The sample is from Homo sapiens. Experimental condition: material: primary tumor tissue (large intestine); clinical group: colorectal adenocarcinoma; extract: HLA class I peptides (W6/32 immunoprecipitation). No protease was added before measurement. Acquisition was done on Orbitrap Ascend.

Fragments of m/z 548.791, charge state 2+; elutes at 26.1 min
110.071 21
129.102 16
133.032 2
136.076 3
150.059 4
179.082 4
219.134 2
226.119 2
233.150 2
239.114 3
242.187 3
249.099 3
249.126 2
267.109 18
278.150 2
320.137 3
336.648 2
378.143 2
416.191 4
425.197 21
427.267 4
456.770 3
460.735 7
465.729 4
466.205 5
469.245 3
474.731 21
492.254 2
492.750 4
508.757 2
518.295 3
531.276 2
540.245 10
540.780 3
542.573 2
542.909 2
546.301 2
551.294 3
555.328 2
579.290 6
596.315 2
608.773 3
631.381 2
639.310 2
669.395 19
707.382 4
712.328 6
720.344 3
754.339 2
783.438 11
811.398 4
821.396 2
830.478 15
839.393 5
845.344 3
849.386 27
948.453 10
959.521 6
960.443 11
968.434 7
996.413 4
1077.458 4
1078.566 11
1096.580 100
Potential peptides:
#1 HEAQLKNGSL, probability 0.99
Theoretical neutral mass: 1095.5673 Da | Share of listed intensity explained: 48% | Cleavages seen: 6 of 9 | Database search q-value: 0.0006 | From protein: Nuclear migration protein nudC (NUDC, Q9Y266) | Species: Homo sapiens | Stretches of unproven order: A3-Q4, N7-G8, S9-L10
Fragment assignments: 219.134 is y2 +SL, 518.295 is y5 +KNG, 631.381 is y6 +L, 830.478 is y8 +AQ, 959.521 is y9 +E, 267.109 is b2 +HE, 466.205 is b4 +AQ, 579.290 is b5 +L, 707.382 is b6 +K, 249.099 is b2-18, 320.137 is b3-18, 948.453 is b9-17, 474.731 is b9-17^2, 239.114 is a2, 551.294 is a5, 1096.580 is prec, 110.071 is imm(H)